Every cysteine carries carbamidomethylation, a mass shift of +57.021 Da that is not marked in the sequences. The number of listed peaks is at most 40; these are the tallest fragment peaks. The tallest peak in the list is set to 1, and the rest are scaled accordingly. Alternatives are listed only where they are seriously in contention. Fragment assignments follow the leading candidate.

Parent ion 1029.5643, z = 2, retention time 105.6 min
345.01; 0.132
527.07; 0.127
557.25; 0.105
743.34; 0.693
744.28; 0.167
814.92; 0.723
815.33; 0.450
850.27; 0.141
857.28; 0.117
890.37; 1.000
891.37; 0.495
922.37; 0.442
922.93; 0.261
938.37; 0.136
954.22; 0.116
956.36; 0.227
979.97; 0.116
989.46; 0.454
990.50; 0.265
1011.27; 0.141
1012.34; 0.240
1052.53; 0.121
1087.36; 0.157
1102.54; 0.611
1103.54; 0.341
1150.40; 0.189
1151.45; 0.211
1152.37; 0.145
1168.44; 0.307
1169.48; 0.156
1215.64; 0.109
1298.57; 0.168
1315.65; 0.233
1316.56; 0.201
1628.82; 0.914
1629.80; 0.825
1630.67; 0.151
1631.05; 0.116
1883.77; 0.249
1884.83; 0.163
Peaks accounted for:
345.01 → y3
557.25 → y5
743.34 → y7
890.37 → y8
989.46 → y9
1102.54 → y10
1315.65 → y12
1628.82 → y15
814.92 → y15++
850.27 → y16++
922.37 → y18++
527.07 → b6
857.28 → b9
956.36 → b10
1168.44 → b12
1883.77 → b19
938.37 → b10-H2O
1052.53 → b11-NH3
1150.40 → b12-H2O
1151.45 → b12-NH3
1298.57 → b13-NH3
744.28 → y7 13C
891.37 → y8 13C
990.50 → y9 13C
1103.54 → y10 13C
1152.37 → b12-NH3 13C
1169.48 → b12 13C
1316.56 → y12 13C
1629.80 → y15 13C
1884.83 → b19 13C
Proposed peptide: TLSGAPSENVLVFGEVIGIR
Reliability: 0.99
Could also be: none
Mods: none
Mass error: -0.8 ppm
Share of listed intensity explained: 84%
From protein: Flavin reductase family protein (HLI17_27110, A0A7Y2W8M9)
Residues: 140-159
Observed mass: 2057.114 Da
Order taken from the database: T1-L2, S3-G4, S7-E8, G14-E15, V16-I17, G18-I19

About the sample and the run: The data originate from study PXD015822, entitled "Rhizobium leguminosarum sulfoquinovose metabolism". The origin of the sample is Rhizobium cf. leguminosarum. Recorded for this sample: material: whole cell lysate; treatment: sulfoquinovose. The digestion used trypsin. The fragmentation method was CID, and the measurements were made on LTQ Orbitrap Elite. The fragment scans are low resolution (about ±0.5 m/z).